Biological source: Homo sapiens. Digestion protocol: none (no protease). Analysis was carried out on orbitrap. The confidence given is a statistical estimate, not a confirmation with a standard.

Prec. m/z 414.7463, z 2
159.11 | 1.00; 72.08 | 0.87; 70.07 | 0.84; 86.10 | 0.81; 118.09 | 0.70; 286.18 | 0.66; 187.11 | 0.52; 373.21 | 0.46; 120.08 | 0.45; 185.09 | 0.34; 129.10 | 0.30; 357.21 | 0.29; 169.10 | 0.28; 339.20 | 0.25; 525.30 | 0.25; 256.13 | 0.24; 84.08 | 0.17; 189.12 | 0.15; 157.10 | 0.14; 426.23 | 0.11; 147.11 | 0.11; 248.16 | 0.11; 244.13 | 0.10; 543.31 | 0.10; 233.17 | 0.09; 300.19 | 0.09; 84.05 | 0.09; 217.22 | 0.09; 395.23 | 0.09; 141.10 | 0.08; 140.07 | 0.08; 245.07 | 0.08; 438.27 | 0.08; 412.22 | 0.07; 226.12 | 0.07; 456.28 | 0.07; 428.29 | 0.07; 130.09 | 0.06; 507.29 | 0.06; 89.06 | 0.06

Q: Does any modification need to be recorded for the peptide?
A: No modifications to list.

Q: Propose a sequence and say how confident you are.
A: SVIGVSPAV
Assignment confidence: 0.99
Not ruled out: none

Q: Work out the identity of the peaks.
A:
  70.07 imm(P)
  72.08 imm(V)
  86.10 imm(L/I)
  118.09 y1
  129.10 int(GV-CO)
  157.10 int(GV)
  159.11 a2
  169.10 b2-H2O
  185.09 int(SP)
  187.11 b2
  189.12 y2
  226.12 int(GVS-H2O)
  244.13 int(GVS)
  256.13 int(SPA)
  286.18 y3
  300.19 b3
  339.20 b4-H2O
  357.21 b4
  373.21 y4
  428.29 a5
  438.27 b5-H2O
  456.28 b5
  525.30 b6-H2O
  543.31 b6